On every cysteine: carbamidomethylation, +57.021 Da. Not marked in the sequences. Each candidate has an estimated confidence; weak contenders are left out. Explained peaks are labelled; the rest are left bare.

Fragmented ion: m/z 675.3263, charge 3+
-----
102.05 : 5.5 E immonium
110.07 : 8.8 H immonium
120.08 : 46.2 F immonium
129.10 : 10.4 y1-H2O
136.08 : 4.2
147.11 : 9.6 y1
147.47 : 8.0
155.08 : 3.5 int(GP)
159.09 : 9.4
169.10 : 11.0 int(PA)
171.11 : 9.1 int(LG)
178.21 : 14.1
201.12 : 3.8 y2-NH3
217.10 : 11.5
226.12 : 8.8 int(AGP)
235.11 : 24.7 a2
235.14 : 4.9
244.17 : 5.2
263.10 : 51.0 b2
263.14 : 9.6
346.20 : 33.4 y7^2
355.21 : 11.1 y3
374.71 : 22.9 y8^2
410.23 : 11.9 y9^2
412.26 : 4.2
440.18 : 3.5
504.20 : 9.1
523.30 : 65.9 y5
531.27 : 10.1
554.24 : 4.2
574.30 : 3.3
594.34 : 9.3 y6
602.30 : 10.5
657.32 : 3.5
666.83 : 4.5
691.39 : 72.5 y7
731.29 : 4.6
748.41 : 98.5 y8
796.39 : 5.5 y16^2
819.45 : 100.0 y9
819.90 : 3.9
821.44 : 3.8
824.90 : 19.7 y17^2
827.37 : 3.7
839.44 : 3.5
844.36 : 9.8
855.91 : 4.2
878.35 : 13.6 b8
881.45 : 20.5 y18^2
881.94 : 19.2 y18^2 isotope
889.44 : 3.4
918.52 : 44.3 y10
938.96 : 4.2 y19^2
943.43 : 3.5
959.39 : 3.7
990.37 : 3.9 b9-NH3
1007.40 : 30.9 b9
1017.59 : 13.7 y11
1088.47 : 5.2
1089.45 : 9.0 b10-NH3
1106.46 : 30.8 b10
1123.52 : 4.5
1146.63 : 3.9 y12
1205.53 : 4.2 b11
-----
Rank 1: FDLGSDNEEVVAGPAPAHAK 0.90
Mods: none | Chemical formula: C88H134N24O31 | Calculated monoisotopic mass: 2022.9647 Da | Precursor error: -3.8 ppm | Cleavages seen: 14 of 19 | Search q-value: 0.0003 | Specificity: one end was not made by the enzyme | Order not fixed by the main ion series: S5-E8, P16-A17, H18-A19

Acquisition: Experimental condition: run type: standard; material: synthetic tryptic peptide pool. For these measurements the instrument was Orbitrap Fusion ETD and fragmentation was done by HCD. These are synthetic peptides, not a digest.